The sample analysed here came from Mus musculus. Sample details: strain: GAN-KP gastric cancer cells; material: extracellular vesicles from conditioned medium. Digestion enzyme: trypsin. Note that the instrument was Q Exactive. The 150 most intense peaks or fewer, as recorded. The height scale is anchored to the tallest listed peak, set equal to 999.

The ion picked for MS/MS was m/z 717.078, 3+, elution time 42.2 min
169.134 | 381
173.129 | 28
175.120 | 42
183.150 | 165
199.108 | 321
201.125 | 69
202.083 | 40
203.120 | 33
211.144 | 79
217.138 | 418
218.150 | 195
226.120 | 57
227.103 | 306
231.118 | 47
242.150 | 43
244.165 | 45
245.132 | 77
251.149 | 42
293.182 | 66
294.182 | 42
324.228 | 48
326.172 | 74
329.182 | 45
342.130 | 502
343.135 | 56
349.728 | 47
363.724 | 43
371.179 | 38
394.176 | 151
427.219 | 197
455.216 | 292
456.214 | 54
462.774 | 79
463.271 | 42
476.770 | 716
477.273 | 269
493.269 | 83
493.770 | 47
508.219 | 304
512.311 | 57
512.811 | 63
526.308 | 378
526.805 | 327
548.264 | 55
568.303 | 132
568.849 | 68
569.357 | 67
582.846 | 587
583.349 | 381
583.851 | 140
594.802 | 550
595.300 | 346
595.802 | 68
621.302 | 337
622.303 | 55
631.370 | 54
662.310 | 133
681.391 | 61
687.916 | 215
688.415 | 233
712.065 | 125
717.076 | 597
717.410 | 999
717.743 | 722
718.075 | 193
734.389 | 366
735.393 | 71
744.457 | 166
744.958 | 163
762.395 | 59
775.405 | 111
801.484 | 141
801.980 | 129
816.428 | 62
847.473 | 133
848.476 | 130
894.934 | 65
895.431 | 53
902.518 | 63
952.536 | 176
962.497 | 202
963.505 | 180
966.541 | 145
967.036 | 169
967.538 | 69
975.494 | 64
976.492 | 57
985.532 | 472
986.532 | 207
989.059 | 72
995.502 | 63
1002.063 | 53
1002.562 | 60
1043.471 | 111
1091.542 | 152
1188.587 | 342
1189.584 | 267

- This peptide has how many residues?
  Number of residues: 19.

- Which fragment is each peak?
  - y2 +AK, 218.150
- y4++ +NE, 231.118
- y5 +S, 548.264
- y6 +N, 662.310
- y7 +L, 775.405
- y9 +PI, 985.532
- y9++, 493.269
- b6++, 363.724
- b8 +PE, 952.536
- b8++, 476.770
- b9++ +V, 526.308
- b10++ +L, 582.846
- b11++ +P, 631.370
- b12++ +I, 687.916
- b13++ +L, 744.457
- b14++ +N, 801.484
- b17++ +SNE, 966.541
- b18++ +A, 1002.063
- y2-NH3, 201.125
- y3-H2O, 329.182
- p+++, 717.076
- LPI internal, 324.228
- PEV internal, 326.172
- SLPE internal, 427.219
- b8++ iso1, 477.273
- y9++ iso1, 493.770
- b9++ iso1, 526.805
- b10++ iso1, 583.349
- b10++ iso2, 583.851
- b12++ iso1, 688.415
- p+++ iso1, 717.410
- p+++ iso2, 717.743
- p+++ iso3, 718.075
- b13++ iso1, 744.958
- b14++ iso1, 801.980
- b17++ iso1, 967.036
- b17++ iso2, 967.538
- y9 iso1, 986.532
- b18++ iso1, 1002.562

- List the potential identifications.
  RRVNSLPEVLPILNSNEAK
Confidence: 0.99

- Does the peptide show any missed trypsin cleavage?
  2 missed: after R1 and R2.